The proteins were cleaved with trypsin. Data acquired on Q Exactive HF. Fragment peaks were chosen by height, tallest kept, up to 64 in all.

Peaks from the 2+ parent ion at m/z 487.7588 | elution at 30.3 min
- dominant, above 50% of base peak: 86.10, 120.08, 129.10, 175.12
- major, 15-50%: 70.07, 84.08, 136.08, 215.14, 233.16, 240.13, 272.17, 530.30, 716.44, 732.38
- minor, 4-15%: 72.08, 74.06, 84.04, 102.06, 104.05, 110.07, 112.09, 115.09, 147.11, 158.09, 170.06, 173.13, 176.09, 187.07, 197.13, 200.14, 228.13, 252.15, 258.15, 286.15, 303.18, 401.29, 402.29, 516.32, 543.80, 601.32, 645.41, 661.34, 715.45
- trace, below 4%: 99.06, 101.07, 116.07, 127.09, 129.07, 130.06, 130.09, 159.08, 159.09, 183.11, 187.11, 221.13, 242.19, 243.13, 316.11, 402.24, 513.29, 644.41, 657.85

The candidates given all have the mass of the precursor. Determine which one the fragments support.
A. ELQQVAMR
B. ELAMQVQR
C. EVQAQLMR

Candidate B. b and y ions matched: 3 for A, 7 for B and 1 for C.

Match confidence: 0.99
Peak labels: [(175.12, "y1"), (303.18, "y2"), (402.24, "y3"), (530.30, "y4"), (661.34, "y5"), (732.38, "y6"), (243.13, "b2"), (158.09, "y1-17"), (286.15, "y2-17"), (102.06, "a1"), (215.14, "a2"), (72.08, "imm(V)"), (84.04, "imm(E-18)"), (86.10, "imm(L/I)"), (101.07, "imm(Q)"), (104.05, "imm(M)"), (112.09, "imm(R-17)")]